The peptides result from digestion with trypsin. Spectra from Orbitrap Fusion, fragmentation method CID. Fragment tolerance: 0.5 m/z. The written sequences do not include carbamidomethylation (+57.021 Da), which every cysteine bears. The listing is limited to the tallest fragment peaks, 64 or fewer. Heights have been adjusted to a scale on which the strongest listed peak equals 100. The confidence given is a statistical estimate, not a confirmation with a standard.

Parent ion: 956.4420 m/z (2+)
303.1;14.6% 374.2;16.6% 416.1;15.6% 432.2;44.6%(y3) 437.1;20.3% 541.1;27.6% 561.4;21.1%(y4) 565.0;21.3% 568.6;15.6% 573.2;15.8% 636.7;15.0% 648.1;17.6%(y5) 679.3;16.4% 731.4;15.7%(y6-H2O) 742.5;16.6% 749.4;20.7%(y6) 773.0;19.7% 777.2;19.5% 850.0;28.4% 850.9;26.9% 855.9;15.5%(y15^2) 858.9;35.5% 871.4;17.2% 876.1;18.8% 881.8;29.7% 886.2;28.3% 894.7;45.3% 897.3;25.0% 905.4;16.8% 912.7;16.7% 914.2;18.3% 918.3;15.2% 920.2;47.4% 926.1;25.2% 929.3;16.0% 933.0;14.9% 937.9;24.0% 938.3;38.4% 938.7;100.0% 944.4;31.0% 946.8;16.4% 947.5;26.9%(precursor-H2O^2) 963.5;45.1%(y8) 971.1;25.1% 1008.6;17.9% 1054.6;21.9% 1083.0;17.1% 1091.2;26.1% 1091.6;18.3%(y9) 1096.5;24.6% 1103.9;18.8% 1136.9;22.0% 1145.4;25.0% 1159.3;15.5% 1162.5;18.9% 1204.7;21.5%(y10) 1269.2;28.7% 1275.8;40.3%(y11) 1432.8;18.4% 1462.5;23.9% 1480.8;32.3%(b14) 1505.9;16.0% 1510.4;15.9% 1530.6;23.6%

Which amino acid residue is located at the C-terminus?
Arginine (R)

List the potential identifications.
- NSYGNTALQLTTSEPCR (confident)

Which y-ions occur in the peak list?
y3, y4, y5, y6, y8, y9, y10, y11 and y15.

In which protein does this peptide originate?
Uncharacterized protein (AB1Y20_021233, A0AB34JLP8), residues 401 to 417.

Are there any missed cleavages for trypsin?
No, none.

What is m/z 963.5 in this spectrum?
Peak m/z 963.5 -> y8: the last 8 residues (LTTSEPCR), charge 1+.